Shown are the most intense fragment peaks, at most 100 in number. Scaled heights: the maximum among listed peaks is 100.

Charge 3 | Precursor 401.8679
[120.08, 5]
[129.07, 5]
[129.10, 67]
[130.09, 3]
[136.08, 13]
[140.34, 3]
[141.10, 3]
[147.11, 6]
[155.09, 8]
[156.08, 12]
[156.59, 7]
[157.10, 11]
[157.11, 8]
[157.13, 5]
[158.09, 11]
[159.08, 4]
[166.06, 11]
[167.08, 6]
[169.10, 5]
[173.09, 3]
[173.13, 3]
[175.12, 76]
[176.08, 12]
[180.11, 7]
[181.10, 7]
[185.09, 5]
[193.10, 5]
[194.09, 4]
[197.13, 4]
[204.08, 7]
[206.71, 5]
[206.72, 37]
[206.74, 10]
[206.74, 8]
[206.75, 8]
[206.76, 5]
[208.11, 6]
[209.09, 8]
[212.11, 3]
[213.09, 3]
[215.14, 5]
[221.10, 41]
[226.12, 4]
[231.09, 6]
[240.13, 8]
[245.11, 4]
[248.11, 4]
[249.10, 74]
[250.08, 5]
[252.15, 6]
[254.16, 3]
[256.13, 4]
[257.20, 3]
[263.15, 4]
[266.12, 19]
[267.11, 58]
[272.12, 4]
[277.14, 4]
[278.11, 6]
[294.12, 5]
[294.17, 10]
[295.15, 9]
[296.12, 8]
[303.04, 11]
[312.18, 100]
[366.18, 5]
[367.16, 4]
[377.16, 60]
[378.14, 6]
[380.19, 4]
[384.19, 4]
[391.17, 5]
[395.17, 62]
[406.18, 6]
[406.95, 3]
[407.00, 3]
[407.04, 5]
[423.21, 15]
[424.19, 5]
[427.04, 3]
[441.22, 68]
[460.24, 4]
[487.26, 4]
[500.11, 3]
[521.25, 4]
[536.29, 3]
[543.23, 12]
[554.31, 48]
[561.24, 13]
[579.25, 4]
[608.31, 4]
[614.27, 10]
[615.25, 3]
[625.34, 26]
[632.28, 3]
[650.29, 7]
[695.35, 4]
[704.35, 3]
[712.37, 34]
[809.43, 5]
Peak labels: y1 = 175.12, y2 = 312.18, y2(2+) = 156.59, y3 = 441.22, y4 = 554.31, y5 = 625.34, y6 = 712.37, y7 = 809.43, b2 = 267.11, b3 = 395.17, b5 = 579.25, b6 = 650.29, y1-H2O = 157.11, y1-NH3 = 158.09, y2-H2O = 294.17, y2-NH3 = 295.15, y3-H2O = 423.21, y3-NH3 = 424.19, y3-H2O(2+) = 212.11, y4-H2O = 536.29, y6-NH3 = 695.35, y8-H2O(2+) = 460.24, b2-H2O = 249.10, b3-H2O = 377.16, b3-NH3 = 378.14, b5-H2O = 561.24, b6-H2O = 632.28, internal-PS-CO = 157.10, internal-SA = 159.08, internal-PS-H2O = 167.08, internal-PS = 185.09, internal-QP = 226.12, internal-PSA = 256.13, internal-HQ = 266.12, internal-LEH = 380.19, internal-QPSA = 384.19
Top hit: EHQPSALEHR
Confidence in the match: confident
Could also be: none in contention
Theoretical neutral mass: 1202.5792 Da
Error: +2.2 ppm
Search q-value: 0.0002
Source protein: Catalase (CAT, P00432)
Species: Bos taurus
Observed mass: 1202.582 Da

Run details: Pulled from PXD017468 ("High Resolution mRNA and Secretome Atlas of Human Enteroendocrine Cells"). This sample is of Homo sapiens origin. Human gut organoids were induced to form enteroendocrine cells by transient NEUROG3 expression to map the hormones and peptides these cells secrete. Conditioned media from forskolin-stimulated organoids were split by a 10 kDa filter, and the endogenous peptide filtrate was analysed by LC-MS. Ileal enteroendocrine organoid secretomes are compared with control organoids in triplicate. The sample: material: organoid conditioned medium; treatment: forskolin; dose: 10 µM; time: 24 h secretion after 5 days differentiation; extract: 10 kDa filtrate, endogenous peptides. The digesting enzyme was trypsin. Peptides were fragmented with HCD and the spectra were recorded on Q Exactive HF.